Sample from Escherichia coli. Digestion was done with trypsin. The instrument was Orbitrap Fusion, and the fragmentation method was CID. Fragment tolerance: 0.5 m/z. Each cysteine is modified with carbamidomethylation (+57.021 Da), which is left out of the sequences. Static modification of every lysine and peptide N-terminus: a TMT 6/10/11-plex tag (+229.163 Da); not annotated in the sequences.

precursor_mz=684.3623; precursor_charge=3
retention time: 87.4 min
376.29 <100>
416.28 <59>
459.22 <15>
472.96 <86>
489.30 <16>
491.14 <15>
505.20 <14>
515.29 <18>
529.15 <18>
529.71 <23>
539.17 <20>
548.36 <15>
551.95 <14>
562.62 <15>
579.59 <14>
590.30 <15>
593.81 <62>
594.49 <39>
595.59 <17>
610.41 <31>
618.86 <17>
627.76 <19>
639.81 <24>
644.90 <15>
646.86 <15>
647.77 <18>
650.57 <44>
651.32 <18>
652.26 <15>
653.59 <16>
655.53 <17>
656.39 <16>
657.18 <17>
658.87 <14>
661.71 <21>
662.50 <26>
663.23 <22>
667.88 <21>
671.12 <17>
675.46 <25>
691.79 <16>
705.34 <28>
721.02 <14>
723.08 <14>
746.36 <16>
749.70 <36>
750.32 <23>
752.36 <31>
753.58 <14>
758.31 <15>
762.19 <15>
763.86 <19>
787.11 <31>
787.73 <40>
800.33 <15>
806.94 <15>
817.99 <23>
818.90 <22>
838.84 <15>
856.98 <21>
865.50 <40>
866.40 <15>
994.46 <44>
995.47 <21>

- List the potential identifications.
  {"ADYHDLIELTESLFR": "firm"}

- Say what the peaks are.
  {"416.28": "b2 or b5 2+", "472.96": "b6 2+", "593.81": "b8 2+", "650.57": "b9 2+", "651.32": "y5", "752.36": "y6", "865.50": "y7 or b13 2+", "994.46": "y8", "995.47": "y8 13C"}

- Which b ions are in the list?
  b6, b8 and b9.

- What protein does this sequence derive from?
  Lysine--tRNA ligase, heat inducible (lysU, P0A8N6), residues 285 to 299.